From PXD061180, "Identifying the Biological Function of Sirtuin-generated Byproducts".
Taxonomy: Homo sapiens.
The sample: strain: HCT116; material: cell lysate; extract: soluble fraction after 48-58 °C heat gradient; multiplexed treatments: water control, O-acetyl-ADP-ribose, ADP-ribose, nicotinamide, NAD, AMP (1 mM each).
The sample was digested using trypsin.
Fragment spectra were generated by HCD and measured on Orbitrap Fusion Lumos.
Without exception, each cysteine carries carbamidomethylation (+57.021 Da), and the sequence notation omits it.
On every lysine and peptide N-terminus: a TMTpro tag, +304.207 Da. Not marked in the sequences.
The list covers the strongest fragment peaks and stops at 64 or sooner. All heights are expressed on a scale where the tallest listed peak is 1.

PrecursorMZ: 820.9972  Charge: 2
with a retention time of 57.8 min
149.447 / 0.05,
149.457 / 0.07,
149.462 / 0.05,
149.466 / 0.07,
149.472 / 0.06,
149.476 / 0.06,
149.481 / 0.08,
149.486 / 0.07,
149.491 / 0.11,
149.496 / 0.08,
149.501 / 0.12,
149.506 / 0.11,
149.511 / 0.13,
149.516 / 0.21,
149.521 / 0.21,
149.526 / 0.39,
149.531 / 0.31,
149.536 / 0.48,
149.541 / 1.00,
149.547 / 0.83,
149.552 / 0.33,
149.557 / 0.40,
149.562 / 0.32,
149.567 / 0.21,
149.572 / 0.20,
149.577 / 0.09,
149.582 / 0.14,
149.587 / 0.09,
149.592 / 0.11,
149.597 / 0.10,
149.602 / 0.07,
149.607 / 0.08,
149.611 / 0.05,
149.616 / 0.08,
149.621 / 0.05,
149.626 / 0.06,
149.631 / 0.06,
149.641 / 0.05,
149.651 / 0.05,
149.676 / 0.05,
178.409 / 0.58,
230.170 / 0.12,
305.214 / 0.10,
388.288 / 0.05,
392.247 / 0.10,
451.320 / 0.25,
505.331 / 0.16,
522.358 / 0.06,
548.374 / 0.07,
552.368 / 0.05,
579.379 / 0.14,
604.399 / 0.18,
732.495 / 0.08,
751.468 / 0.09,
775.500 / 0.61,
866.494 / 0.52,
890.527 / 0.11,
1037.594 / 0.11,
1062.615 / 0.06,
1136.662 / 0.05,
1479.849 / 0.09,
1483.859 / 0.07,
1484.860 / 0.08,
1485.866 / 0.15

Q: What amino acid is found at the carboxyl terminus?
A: K, lysine.

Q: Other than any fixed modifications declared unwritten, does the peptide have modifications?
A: No.

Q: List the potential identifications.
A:
1) SLVFDPVQK (very high)

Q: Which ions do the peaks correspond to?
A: [(305.214, "intact tag"), (392.247, "b1"), (451.320, "y1"), (505.331, "b2"), (579.379, "y2"), (604.399, "b3"), (751.468, "b4"), (775.500, "y4"), (866.494, "b5"), (890.527, "y5"), (1037.594, "y6"), (1062.615, "b7"), (1136.662, "y7")]